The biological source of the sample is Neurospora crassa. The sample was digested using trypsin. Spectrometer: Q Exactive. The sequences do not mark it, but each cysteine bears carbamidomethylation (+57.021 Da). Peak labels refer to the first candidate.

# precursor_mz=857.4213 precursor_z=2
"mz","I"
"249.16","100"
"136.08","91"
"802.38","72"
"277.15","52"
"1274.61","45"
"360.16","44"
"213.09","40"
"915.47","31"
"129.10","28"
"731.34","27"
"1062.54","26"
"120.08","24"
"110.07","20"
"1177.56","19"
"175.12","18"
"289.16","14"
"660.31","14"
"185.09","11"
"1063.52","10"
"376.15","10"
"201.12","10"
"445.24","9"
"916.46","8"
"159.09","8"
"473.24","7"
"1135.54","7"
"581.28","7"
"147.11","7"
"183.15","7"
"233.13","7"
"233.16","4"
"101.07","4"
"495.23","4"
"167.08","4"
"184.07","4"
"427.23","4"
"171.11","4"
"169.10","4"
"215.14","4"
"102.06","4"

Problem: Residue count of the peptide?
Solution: 14 residues.

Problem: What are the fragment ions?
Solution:
y1 +R 175.12
y2 +N 289.16
y5 +NQE 660.31
y6 +A 731.34
y7 +A 802.38
y8 +I 915.47
y9 +F 1062.54
y10 +D 1177.56
y11 +P 1274.61
b2 +IY 277.15
a2 249.16
int PD-CO 185.09
int PD 213.09
int PDF 360.16
int YPD 376.15
int PDFI 473.24
immonium Q 101.07
immonium E 102.06
immonium F 120.08
immonium Y 136.08

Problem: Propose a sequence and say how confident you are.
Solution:
#1 IYYPDFIAANQENR (confident)

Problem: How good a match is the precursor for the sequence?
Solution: Theory gives m/z 857.4152; the error is then +7.1 ppm.

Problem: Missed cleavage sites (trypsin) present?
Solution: No missed sites.

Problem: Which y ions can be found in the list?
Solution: y1, y2, y5, y6, y7, y8, y9, y10 and y11.

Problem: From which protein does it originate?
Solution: inositol-3-phosphate synthase (inl, Q1K6Y9), residues 198 to 211.